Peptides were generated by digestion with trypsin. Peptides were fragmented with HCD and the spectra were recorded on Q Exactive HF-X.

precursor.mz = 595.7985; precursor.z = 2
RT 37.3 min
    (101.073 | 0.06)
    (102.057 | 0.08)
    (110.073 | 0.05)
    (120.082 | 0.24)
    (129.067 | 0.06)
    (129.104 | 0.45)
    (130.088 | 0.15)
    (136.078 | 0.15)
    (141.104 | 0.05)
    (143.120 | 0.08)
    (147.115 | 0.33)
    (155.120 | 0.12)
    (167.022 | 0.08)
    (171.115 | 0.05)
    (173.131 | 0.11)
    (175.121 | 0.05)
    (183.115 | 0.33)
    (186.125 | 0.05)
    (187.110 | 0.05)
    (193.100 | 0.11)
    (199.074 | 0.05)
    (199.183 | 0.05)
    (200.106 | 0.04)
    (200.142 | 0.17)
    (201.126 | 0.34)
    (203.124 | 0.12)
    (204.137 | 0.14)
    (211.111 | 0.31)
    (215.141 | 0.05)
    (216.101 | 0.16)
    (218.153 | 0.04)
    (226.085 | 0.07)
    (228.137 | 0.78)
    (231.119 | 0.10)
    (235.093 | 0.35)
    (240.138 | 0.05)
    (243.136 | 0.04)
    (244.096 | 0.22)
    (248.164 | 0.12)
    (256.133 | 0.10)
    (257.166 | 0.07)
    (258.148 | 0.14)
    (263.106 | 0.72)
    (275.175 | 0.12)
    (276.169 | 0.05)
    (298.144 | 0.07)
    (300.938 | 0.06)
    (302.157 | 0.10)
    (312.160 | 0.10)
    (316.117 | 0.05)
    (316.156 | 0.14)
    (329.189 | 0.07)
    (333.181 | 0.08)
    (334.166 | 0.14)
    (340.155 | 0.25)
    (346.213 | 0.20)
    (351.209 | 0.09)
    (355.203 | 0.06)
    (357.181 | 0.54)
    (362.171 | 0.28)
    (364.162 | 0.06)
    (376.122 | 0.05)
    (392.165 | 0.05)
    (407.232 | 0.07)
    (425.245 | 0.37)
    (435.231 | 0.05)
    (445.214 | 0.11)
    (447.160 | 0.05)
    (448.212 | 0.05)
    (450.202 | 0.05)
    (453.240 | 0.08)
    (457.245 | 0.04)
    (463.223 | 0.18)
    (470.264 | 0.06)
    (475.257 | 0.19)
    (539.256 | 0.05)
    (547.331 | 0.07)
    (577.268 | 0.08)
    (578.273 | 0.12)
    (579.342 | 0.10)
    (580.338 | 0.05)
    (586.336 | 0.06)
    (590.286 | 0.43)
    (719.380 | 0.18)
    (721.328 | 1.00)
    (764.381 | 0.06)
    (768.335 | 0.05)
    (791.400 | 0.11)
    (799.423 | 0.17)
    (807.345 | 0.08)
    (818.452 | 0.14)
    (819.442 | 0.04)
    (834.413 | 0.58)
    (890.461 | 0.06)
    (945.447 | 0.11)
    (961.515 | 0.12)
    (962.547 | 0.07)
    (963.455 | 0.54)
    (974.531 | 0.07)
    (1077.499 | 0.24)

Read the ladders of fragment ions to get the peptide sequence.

Precursor (2+) at m/z 595.7985: neutral mass 1189.582 Da.

y ions, from the C-terminus, starting at water plus a proton (19.018):
y1 147.115: +128.097 = K
y2 275.175: +128.060 = Q
y3 346.213: +71.038 = A
y4 475.257: +129.044 = E
y5 590.286: +115.029 = D
y6 721.328: +131.042 = M
y7 834.413: +113.085 = L/I
y8 963.455: +129.042 = E
y9 1077.499: +114.044 = N
Subtracting the last y ion from MH+: 113.09 = L/I

Reading the b ions from the N-terminus, with a proton (1.007) as the start:
b2 228.137: +227.130 = a gap that fits A + R, or L/I + N, or Q + V (order open)
b3 357.181: +129.044 = E
b4 470.264: +113.083 = L/I

We match the spectrum to LNELMDEAQK, calculated mass 1189.565 Da. The mass differences alone cannot distinguish L from I.

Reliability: 99%
Interpreted peaks: y1 = 147.12; y2 = 275.18; y3 = 346.21; y4 = 475.26; y5 = 590.29; y6 = 721.33; y7 = 834.41; y8 = 963.46; y9 = 1077.50; y9(2+) = 539.26; b2 = 228.14; b3 = 357.18; b4 = 470.26; y1-H2O = 129.10; y1-NH3 = 130.09; y2-H2O = 257.17; y2-NH3 = 258.15; y4-H2O = 457.25; y8-H2O = 945.45; b2-NH3 = 211.11; b3-NH3 = 340.16; b4-NH3 = 453.24; a2 = 200.14; a3 = 329.19; int(AQ) = 200.11; int(EL-CO) = 215.14; int(NE-CO) = 216.10; int(NE-H2O) = 226.09; int(EL) = 243.14; int(NE) = 244.10; int(DEA) = 316.12; int(MDE) = 376.12; int(MDEA) = 447.16; immonium Q = 101.07; immonium E = 102.06